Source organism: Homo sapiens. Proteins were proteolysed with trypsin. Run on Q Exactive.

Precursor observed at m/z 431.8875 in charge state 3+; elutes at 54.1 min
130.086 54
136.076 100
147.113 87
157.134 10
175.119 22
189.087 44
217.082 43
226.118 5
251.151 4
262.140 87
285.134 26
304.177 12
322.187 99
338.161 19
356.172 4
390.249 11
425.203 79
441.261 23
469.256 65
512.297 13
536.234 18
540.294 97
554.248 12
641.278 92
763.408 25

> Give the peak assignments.
147.113 (y1 +K) | 262.140 (y2 +N[Deamidated]) | 425.203 (y3 +Y) | 554.248 (y4 +E) | 641.278 (y5 +S) | 322.187 (b3 +ALH) | 469.256 (b4 +F) | 540.294 (b5 +A) | 130.086 (y1-NH3) | 536.234 (y4-H2O) | 304.177 (b3-H2O) | 157.134 (a2) | 441.261 (a4) | 512.297 (a5) | 189.087 (SE-CO internal) | 217.082 (SE internal) | 251.151 (LH internal) | 285.134 (HF internal) | 356.172 (HFA internal) | 136.076 (imm. Y)

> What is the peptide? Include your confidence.
ALHFAISEYN[Deamidated]K 99%

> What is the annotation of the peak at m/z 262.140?
m/z 262.140 represents y2, namely the last 2 residues (NK), charge 1+.